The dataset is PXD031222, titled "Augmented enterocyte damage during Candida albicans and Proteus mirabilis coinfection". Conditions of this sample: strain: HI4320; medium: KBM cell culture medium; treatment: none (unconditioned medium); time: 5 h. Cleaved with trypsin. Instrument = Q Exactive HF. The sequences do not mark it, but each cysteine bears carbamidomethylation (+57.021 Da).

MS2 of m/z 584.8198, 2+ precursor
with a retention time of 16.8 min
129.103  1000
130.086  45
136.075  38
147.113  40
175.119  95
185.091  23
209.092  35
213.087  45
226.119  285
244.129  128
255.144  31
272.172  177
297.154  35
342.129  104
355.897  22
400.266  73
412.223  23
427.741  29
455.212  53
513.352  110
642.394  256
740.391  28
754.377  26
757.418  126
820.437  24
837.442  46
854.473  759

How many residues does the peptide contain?
Length: 10 residues.

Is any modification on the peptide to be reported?
No reportable modification.

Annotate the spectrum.
175.12,y1
185.09,int(PD-CO)
213.09,int(PD)
244.13,int(DK)
255.14,y2-NH3
272.17,y2
297.15,b3-H2O
342.13,int(PDE)
400.27,y3
412.22,b4
427.74,y7^2
455.21,int(PDEI)
513.35,y4
642.39,y5
740.39,y6-NH3
757.42,y6
837.44,y7-NH3
854.47,y7

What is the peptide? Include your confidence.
{"ADKPDEIKPR": "almost certain, 99%"}

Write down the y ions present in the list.
y1, y2, y3, y4, y5, y6 and y7.